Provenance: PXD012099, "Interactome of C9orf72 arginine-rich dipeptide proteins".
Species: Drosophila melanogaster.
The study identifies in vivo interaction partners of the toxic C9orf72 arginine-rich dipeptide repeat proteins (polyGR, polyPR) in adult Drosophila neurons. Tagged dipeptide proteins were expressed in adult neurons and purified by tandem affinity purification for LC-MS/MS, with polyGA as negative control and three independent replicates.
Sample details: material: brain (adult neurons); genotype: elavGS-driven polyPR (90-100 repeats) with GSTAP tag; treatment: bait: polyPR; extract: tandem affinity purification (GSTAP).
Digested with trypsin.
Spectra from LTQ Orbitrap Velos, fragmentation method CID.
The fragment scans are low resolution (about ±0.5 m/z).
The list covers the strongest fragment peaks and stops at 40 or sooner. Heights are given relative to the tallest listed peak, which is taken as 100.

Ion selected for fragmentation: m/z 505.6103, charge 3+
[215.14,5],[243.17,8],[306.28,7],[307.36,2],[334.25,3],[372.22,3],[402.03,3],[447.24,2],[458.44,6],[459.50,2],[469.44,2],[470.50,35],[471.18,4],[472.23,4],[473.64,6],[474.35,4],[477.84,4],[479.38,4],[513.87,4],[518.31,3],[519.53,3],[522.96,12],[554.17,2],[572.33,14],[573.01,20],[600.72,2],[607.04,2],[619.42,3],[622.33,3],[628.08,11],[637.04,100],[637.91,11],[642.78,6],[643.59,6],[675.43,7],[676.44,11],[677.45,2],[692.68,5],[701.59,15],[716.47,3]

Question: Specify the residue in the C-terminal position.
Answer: That is arginine (R).

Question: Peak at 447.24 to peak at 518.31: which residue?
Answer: For a gap of 71.07, the match is alanine (A), with residue mass 71.04.

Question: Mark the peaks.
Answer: y_4 447.24 | y_5 518.31 | y_9++ 458.44 | y_10++ 522.96 | y_12++ 637.04 | y_13++ 701.59 | b_2 243.17 | b_4 471.18 | y_12-H2O++ 628.08 | y_11++ or a_5 572.33

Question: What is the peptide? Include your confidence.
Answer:
  LEEVELNAVAGSKR [confident, 99%]